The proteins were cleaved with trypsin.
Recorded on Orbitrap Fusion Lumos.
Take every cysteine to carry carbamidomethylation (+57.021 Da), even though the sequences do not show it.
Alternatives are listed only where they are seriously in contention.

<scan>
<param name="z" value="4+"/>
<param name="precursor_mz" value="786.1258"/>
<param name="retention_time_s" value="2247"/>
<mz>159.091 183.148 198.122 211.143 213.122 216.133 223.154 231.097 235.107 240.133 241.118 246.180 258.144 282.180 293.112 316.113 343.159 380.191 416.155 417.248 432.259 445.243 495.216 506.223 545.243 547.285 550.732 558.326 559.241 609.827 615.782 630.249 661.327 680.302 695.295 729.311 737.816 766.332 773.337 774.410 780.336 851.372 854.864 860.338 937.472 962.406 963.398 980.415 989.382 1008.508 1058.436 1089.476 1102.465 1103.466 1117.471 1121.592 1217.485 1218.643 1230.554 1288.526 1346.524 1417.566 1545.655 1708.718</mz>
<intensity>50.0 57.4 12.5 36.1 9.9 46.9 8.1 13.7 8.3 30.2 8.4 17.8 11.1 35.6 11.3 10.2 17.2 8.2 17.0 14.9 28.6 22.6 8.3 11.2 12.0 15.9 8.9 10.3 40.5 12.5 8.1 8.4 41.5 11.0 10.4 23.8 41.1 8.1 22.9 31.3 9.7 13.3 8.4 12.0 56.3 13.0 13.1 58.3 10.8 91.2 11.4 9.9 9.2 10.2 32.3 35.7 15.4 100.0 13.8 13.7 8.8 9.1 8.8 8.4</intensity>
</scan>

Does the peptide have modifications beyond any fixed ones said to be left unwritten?
No.

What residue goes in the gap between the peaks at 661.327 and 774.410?
The gap comes to 113.083. The residue that fits is leucine or isoleucine (L/I), residue mass 113.084.

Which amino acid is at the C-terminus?
The residue is lysine (K).

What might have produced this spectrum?
  KETEYEAEHIEDAYSKPLAYINDWVK (99%)

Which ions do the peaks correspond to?
246.180 is y2; 432.259 is y3; 547.285 is y4; 661.327 is y5; 774.410 is y6; 937.472 is y7; 1008.508 is y8; 1121.592 is y9; 1218.643 is y10; 609.827 is y10(2+); 258.144 is b2; 780.336 is b6; 851.372 is b7; 980.415 is b8; 1117.471 is b9; 559.241 is b9(2+); 1230.554 is b10; 615.782 is b10(2+); 680.302 is b11(2+); 737.816 is b12(2+); 1545.655 is b13; 773.337 is b13(2+); 1708.718 is b14; 854.864 is b14(2+); 240.133 is b2-18; 241.118 is b2-17; 962.406 is b8-18; 550.732 is b9-17(2+); 1089.476 is a9; 183.148 is internal PL-28; 198.122 is internal SK-18; 211.143 is internal PL; 216.133 is internal SK; 231.097 is internal ET; 235.107 is internal AY; 282.180 is internal PLA; 293.112 is internal EY; 316.113 is internal EDA; 343.159 is internal IND; 380.191 is internal EHI; 416.155 is internal NDW; 445.243 is internal PLAY; 495.216 is internal HIED; 506.223 is internal YIND; 558.326 is internal PLAYI; 159.091 is Imm-W

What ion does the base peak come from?
m/z 1218.643: y10, the last 10 residues (PLAYINDWVK), charge 1+.

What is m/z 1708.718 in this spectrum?
The ion b14 gives the peak at m/z 1708.718; it corresponds to the first 14 residues (KETEYEAEHIEDAY), charge 1+.

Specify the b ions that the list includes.
b2, b6, b7, b8, b9, b10, b11, b12, b13 and b14.

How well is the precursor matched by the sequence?
Error -7.6 ppm vs. calculated m/z 786.1317.